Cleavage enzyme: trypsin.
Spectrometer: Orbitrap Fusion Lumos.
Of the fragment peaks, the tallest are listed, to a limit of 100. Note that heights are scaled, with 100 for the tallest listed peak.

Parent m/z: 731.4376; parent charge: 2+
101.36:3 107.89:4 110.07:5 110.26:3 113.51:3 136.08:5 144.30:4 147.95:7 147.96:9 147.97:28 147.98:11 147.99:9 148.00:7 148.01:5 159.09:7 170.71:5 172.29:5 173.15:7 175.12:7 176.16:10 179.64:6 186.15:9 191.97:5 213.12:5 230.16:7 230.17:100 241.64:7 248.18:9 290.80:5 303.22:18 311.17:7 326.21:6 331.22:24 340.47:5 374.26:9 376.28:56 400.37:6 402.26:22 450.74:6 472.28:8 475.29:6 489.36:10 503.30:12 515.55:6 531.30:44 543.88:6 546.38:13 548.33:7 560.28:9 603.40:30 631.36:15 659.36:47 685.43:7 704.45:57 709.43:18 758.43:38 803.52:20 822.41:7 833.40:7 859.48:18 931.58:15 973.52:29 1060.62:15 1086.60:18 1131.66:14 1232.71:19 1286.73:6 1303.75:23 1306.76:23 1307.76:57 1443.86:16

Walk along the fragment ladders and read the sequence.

Precursor m/z 731.4376 at 2+ works out to 1460.861 Da neutral mass.

The y-ion series, read from the C-terminus, with a start of 19.018 (water plus a proton):
y1 376.28: +357.26 = K(+229.16)
y2 489.36: +113.08 = L/I
y3 546.38: +57.02 = G
y4 603.40: +57.02 = G
y5 704.45: +101.05 = T
y6 803.52: +99.07 = V
y7 931.58: +128.06 = Q
y8 1060.62: +129.04 = E
y9 1131.66: +71.04 = A
Going from the last y ion to the whole peptide (MH+): 330.21 = T with the terminal +229.16

The b series goes from the N-terminus, and its starting value is a proton (1.007):
b1 331.22: +330.21 = T with the terminal +229.16
b2 402.26: +71.04 = A
b3 531.30: +129.04 = E
b4 659.36: +128.06 = Q
b5 758.43: +99.07 = V
b6 859.48: +101.05 = T
b? 973.52: +114.04 = tentatively N, or G + G
b? 1086.60: +113.08 = L/I
Step from the final b ion to the whole peptide (MH+ - H2O): 357.26 = K(+229.16)

The matching sequence is [+229.1629]-TAEQVTGGIK[+229.1629], which has a calculated mass of 1460.860 Da. The ladders do not distinguish L from I.

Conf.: confident
Matched peaks:
m/z 230.17: tag ion
m/z 303.22: a1
m/z 331.22: b1
m/z 374.26: a2
m/z 376.28: y1
m/z 402.26: b2
m/z 489.36: y2
m/z 503.30: a3
m/z 531.30: b3
m/z 546.38: y3
m/z 603.40: y4
m/z 631.36: a4
m/z 659.36: b4
m/z 704.45: y5
m/z 758.43: b5
m/z 803.52: y6
m/z 859.48: b6
m/z 931.58: y7
m/z 973.52: b8
m/z 1060.62: y8
m/z 1086.60: b9
m/z 1131.66: y9